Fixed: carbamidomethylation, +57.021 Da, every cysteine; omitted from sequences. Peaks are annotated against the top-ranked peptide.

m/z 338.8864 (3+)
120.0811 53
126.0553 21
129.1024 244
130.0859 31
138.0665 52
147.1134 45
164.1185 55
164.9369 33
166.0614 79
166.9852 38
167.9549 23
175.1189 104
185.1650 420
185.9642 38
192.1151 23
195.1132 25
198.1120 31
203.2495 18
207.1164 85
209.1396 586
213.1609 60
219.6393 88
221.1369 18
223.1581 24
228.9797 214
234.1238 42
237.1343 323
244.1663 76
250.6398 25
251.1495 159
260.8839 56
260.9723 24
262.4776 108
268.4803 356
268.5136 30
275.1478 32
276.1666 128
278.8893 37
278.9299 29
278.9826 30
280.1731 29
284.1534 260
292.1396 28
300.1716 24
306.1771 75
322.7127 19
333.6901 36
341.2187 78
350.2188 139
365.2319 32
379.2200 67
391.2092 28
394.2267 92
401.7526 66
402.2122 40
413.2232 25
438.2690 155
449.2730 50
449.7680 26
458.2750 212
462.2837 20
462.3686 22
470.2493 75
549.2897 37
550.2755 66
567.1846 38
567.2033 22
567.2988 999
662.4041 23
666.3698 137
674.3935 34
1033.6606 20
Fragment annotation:
147.1134: y1
244.1663: y2
341.2187: y3
438.2690: y4
219.6393: y4 2+
674.3935: y6
401.7526: y7 2+
213.1609: b2
129.1024: y1-H2O
130.0859: y1-NH3
185.1650: a2
Best candidate: VIKVHPPPK [near certain]
Elemental formula: C49H83N13O10
Calculated monoisotopic mass: 1013.6386 Da
Mass error: -1.2 ppm
Order taken from the database: V1-I2, V4-H5
Probably mixed in: VLHVPGHTR (3+), giving y1 175.1189, y2 276.1666, b3 350.2188, y3 413.2232, y4 470.2493, y5 567.2988, y6 666.3698

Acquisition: Experimental condition: organism: Metallosphaera javensis; material: whole cells; treatment: none (host monoculture). Proteins were proteolysed with trypsin. Data were collected with HCD fragmentation on Orbitrap Exploris 480.